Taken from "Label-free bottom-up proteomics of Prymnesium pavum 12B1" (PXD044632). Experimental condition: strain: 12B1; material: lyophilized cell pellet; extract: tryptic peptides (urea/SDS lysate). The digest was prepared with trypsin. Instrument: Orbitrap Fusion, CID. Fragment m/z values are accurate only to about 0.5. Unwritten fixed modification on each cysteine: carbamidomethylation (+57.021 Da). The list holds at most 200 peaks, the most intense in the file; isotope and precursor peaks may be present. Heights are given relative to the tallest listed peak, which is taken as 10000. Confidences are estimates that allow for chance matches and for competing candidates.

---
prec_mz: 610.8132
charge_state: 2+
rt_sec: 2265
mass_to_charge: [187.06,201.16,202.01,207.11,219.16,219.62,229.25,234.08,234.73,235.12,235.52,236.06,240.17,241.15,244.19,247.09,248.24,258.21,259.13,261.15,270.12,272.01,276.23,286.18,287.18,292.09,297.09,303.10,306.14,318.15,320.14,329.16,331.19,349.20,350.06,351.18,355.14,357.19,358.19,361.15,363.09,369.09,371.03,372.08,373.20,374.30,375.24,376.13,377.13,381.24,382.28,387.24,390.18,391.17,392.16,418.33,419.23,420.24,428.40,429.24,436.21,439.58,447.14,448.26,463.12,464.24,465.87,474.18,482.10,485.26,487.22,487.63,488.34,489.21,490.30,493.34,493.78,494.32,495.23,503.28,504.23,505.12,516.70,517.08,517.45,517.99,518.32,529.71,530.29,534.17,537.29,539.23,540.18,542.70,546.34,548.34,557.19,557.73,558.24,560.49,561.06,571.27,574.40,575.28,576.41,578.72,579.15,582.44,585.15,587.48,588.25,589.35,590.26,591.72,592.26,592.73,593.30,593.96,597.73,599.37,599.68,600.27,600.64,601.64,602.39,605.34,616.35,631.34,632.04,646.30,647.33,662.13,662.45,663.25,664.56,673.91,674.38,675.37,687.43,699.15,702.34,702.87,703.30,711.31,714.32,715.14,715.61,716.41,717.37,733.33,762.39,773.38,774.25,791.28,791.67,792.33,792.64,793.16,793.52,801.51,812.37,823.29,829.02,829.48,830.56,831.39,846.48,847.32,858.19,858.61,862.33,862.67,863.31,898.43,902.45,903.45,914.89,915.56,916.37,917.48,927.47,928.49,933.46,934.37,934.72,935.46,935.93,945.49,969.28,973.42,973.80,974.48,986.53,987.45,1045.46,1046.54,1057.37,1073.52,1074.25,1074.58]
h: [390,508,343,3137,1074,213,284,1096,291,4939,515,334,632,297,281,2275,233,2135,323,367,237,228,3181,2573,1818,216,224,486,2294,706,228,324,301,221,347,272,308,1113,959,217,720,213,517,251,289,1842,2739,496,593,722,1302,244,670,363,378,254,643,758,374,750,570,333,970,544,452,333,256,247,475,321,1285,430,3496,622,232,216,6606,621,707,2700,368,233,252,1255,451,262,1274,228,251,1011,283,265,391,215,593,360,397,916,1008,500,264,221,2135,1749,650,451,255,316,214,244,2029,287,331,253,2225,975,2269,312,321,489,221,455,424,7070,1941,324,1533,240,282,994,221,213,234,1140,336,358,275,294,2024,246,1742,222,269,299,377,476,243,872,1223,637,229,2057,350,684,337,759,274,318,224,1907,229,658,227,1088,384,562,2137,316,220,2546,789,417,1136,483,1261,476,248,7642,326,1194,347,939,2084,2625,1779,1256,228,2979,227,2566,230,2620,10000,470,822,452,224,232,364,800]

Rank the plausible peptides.
AYAGGNAQLVEK
Chance of being right: 99%

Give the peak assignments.
a2 207.11, b2 235.12, y2-H2O 258.21, y2 276.23, b3 306.14, y3-H2O 357.19, y3 375.24, y3 M+1 376.13, b5 420.24, y4 488.34, y4 M+1 489.21, y10^2 493.78, b6 534.17, b7-NH3 588.25, b7-NH3 M+1 589.35, precursor-H2O^2 601.64, b7 605.34, y5 616.35, y6 687.43, b8-NH3 716.41, b8 733.33, y7 801.51, b9-NH3 829.48, b9-NH3 M+1 830.56, b9 846.48, b9 M+1 847.32, y8 858.61, y9 915.56, y9 M+1 916.37, a10 917.48, b10-H2O 927.47, b10-NH3 928.49, b10 945.49, y10 986.53, y10 M+1 987.45, b11 1074.58

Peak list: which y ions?
y2, y3, y4, y5, y6, y7, y8, y9 and y10.

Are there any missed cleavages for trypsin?
None.